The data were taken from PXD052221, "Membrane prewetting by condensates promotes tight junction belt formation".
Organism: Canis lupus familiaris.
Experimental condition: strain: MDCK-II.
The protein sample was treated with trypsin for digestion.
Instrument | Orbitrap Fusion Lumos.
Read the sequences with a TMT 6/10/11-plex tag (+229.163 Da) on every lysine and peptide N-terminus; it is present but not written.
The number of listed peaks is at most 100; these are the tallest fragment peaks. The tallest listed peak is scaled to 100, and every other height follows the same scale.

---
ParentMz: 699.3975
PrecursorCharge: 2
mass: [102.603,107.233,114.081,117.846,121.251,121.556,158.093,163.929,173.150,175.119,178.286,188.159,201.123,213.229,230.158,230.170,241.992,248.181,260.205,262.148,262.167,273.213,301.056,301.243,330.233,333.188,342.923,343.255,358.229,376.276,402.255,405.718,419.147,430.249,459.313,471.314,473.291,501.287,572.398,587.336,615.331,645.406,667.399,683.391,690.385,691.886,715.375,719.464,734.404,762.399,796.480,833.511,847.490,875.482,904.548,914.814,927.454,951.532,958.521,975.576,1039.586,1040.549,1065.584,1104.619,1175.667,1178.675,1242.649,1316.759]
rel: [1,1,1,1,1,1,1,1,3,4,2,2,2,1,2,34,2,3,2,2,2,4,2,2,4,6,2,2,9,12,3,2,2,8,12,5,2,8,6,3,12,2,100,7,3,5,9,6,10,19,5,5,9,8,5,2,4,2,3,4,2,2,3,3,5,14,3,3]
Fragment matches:
* 667.40 = p-CH4SO²⁺
* 230.17 = whole tag
* 762.40 = b5
* 376.28 = y1
* 459.31 = y2-CH4SO
* 615.33 = b4
* 734.40 = a5
* 847.49 = a6
* 875.48 = b6
* 430.25 = b2
* 501.29 = b3
* 572.40 = y3-CH4SO
* 719.46 = y4-CH4SO
* 833.51 = y5-CH4SO
* 904.55 = y6-CH4SO
* 587.34 = a4
* 690.39 = p-H2O²⁺
* 402.26 = a2
* 958.52 = b7-CH4SO
* 1039.59 = y7
* 473.29 = a3
Matches:
1. EAANFIM(+15.99)K (confidence 99%)
Elemental formula: C57[13C]8H106N12[15N]2O17S
Calculated monoisotopic mass: 1396.7790 Da
Matched intensity: 65%
Cleavages seen: 7 of 7
Protein: Phosphatidylinositol 4-kinase alpha (PI4KA, A0A8C0PHD8)
Protein positions: 2259-2266
Protein's organism: Canis lupus
Precursor neutral mass: 1396.780 Da
Stretches of unproven order: none